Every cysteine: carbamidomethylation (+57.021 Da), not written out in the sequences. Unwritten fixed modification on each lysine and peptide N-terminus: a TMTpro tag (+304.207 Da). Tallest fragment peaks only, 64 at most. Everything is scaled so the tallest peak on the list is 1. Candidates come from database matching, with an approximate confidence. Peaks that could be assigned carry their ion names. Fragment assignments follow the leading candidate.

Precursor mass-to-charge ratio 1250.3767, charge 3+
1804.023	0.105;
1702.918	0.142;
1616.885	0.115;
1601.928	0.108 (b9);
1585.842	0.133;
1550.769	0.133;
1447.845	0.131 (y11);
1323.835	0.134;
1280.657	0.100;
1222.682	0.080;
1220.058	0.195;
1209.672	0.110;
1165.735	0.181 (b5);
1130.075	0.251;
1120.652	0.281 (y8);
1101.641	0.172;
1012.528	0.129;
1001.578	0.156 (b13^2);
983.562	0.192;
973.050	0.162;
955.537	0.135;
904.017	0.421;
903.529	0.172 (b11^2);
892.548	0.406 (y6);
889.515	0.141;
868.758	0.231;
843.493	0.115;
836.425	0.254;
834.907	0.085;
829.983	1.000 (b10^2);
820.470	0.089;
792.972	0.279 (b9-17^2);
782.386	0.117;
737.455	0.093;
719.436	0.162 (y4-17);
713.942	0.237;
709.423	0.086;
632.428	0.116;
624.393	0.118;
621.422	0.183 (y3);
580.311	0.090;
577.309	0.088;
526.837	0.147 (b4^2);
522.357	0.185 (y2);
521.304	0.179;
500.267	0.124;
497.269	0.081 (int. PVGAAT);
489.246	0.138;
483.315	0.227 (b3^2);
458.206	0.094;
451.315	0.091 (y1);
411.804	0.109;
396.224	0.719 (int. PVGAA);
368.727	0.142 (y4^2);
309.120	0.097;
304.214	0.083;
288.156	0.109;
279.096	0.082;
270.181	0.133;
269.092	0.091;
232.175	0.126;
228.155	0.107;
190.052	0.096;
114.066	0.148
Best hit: KLDSLTTSFGFPVGAATLVDEVGVDVAK (near certain)
Mods: only the fixed ones
Elemental formula: C152[13C]21H281N33[15N]6O51
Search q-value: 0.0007
Species: Homo sapiens
Observed mass: 3748.108 Da
Residues the ladder does not order: K1-D3, T6-F9, P12-V13, G14-T17, L18-D20, E21-V22, G23-V24

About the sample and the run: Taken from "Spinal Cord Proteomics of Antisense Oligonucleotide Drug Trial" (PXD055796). The sample comes from Homo sapiens. Sample details: run type: fraction series; material: spinal cord tissue; extract: high-pH reversed-phase peptide fraction; fraction: 24. Digestion protease: trypsin. Mass spectrometer: Orbitrap Astral. Fragmentation method: HCD.